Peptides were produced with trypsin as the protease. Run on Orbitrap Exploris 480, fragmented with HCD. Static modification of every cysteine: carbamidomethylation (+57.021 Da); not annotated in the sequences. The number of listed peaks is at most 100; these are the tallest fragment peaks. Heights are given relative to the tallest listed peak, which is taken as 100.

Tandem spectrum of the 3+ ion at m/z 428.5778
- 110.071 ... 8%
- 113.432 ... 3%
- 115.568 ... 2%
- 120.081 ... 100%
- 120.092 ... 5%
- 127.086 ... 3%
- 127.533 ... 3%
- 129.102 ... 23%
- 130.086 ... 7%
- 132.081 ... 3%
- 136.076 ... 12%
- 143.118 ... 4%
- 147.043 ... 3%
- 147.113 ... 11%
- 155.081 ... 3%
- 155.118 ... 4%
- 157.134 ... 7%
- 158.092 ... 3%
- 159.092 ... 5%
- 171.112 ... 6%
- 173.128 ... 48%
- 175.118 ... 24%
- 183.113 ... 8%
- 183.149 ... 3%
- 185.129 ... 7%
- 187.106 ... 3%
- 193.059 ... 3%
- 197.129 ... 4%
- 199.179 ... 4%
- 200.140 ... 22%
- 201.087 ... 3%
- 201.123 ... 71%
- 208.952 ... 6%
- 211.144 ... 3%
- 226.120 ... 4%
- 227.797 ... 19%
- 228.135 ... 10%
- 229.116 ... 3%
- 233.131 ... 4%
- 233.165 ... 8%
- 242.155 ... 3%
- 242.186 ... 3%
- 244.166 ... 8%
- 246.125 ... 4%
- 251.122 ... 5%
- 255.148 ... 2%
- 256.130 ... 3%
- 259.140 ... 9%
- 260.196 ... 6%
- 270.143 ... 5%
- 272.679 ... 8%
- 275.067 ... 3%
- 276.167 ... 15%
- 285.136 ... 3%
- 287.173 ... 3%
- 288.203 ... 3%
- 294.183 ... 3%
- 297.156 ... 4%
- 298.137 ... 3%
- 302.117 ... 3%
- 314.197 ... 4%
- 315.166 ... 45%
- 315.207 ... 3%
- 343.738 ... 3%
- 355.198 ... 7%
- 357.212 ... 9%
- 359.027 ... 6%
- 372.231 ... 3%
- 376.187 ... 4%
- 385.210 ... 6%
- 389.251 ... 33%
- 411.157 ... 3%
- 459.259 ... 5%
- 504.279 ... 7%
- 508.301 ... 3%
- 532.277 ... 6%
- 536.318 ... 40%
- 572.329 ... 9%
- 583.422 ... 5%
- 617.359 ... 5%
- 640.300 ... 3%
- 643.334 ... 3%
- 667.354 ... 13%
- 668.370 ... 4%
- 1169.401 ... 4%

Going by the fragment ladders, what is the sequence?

The precursor ion (m/z 428.5778, charge 3+) has a neutral mass of 1282.712 Da.

y ladder as read from the C-terminus, with water plus a proton (19.018) as the base:
y1 175.118: +156.100 = R
y2 276.167: +101.049 = T
y3 389.251: +113.084 = L/I
y4 536.318: +147.067 = F
y5 667.354: +131.036 = M
MH+ exceeds the last y ion by 616.36, corresponding to a gap, left open

b ions: N-terminus first, starting mass one proton (1.007):
b2 242.186: +241.179 = possibly K + L/I
b3 357.212: +115.026 = D
b5 617.359: +260.147 = possibly F + L/I

Sequence with mass gaps: [241.179]D[260.147]MFLTR. L is written for L/I.

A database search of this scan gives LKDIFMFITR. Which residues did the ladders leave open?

LK accounts for the 241.179 gap (calc. 241.179).
IF accounts for the 260.147 gap (calc. 260.152).
Calculated mass 1282.711 Da; observed 1282.712 Da.

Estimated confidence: secure, 98%
Fragment annotation:
mz,ion
175.118,y1
276.167,y2
389.251,y3
536.318,y4
667.354,y5
242.186,b2
357.212,b3
617.359,b5
158.092,y1-NH3
259.140,y2-NH3
376.187,DIF internal
504.279,KDIF internal
120.081,Imm-F